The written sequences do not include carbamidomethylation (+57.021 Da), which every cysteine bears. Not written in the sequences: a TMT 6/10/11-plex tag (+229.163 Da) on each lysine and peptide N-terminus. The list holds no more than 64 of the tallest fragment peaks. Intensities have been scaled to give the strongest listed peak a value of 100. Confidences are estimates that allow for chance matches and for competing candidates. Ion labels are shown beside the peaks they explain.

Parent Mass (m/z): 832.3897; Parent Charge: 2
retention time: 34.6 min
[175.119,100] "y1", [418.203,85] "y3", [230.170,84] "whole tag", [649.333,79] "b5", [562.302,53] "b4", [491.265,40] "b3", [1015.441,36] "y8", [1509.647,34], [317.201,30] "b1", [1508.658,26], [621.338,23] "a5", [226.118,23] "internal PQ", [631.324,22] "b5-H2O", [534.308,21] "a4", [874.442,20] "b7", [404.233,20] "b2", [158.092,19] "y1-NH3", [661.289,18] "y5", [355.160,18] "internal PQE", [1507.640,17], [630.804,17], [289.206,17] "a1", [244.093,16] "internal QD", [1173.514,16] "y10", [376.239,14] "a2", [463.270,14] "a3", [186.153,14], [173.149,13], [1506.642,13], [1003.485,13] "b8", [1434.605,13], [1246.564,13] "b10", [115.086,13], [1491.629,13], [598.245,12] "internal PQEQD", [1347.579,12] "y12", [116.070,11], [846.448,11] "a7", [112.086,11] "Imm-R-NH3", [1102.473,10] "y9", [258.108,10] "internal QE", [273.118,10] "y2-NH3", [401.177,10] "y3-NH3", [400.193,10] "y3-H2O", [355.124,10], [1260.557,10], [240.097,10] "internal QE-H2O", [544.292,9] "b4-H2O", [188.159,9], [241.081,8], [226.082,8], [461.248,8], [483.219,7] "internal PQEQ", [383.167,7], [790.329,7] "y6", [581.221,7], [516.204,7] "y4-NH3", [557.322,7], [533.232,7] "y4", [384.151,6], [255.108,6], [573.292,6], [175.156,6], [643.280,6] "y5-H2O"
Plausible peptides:
* SSSASPQEQDQDR [near certain, 99%]
Chemical formula: C62[13C]4H107N20[15N]O29 | Matched intensity: 77% | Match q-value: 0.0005 | Protein: DNA-directed RNA polymerase, mitochondrial (POLRMT, O00411) | Position in protein: 41-53 | Taxon: Homo sapiens | Neutral mass: 1662.765 Da

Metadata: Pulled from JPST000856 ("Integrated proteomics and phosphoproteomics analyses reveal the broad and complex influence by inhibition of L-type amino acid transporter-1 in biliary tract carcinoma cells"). The specimen is from Homo sapiens. Conditions of this sample: strain: KKU-055; material: biliary tract cancer cells; extract: whole proteome. Proteins were subjected to digestion with trypsin. These spectra were measured on Q Exactive.